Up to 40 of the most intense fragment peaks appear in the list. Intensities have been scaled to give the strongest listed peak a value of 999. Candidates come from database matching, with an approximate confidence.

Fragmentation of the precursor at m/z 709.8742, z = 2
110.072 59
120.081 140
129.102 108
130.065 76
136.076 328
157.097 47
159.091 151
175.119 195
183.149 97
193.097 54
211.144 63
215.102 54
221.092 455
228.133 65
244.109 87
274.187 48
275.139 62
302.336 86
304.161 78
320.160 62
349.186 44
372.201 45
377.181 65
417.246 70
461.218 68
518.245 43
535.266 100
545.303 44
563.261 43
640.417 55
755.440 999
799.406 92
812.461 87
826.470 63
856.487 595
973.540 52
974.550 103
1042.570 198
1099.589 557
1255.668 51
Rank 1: YGVGWTPLQLER - almost certain, 99%
Modifications: none; Calculated mass: 1417.7354 Da; Mass error: -1.1 ppm; Backbone bonds with an ion: 10 of 11; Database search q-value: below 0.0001; Residues the ladder does not order: P7-L8
Labelled peaks: int(GV-CO) at 129.102; immonium Y at 136.076; int(GV) at 157.097; immonium W at 159.091; y1 at 175.119; int(PL-CO) at 183.149; a2 at 193.097; int(PL) at 211.144; b2 at 221.092; int(GW) at 244.109; y2 at 304.161; b3 at 320.160; a4 at 349.186; b4 at 377.181; y3 at 417.246; a5 at 535.266; y4 at 545.303; b5 at 563.261; y6 at 755.440; y7 at 856.487; y8 at 1042.570; y9 at 1099.589; y11 at 1255.668

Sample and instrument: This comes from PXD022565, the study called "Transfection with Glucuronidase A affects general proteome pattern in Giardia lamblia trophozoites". Species: Giardia duodenalis assemblage B. Conditions of this sample: strain: WBC6; material: trophozoites; genotype: wild type (untransfected); medium: modified TYI-S-33. Protease used: trypsin. Spectra were recorded on Q Exactive HF using HCD fragmentation.